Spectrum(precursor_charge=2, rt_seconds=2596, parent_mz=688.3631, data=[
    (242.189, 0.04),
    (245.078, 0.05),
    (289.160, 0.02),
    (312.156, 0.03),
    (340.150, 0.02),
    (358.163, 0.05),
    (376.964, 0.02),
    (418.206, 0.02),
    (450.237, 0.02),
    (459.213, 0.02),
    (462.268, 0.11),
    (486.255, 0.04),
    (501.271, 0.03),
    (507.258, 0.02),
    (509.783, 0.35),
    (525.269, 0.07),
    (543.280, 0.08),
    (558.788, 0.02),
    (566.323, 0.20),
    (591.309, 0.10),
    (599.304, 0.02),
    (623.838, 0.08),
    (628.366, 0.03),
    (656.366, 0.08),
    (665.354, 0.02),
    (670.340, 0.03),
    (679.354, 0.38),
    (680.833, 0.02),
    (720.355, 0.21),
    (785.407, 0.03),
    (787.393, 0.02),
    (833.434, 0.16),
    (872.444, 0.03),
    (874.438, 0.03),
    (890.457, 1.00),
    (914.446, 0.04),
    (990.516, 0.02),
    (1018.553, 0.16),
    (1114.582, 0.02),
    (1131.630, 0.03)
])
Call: EDLKGLEETVSR (near certain, 99%)
Molecular formula: C57H98N16O23 | Calculated monoisotopic mass: 1374.6991 Da | Error: +9.1 ppm | Share of listed intensity explained: 92% | Backbone bonds with an ion: 9 of 11 | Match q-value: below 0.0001 | Organism: Homo sapiens | Precursor neutral mass: 1374.712 Da
Labelled peaks: y8 (890.457), precursor-H2O++ (679.354), y9++ (509.783), y6 (720.355), y10++ (566.323), y9 (1018.553), y7 (833.434), y4 (462.268), y5 (591.309), y11++ (623.838), b5 (543.280), b6 (656.366), b5-H2O (525.269), b3 (358.163), b2 (245.078), b8 (914.446), b4 (486.255), internal LK (242.189), y9-NH3++ (501.271), b7 (785.407), y8-H2O (872.444), y10 (1131.630), a6 (628.366), b3-H2O (340.150), b10 (1114.582), internal EETV (459.213)

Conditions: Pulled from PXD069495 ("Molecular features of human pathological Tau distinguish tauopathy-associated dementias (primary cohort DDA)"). Origin (species): Homo sapiens. Conditions of this sample: material: cerebral cortex; clinical group: chronic traumatic encephalopathy; extract: sarkosyl-insoluble fraction. Digestion enzyme: trypsin. Spectra were acquired on timsTOF Pro.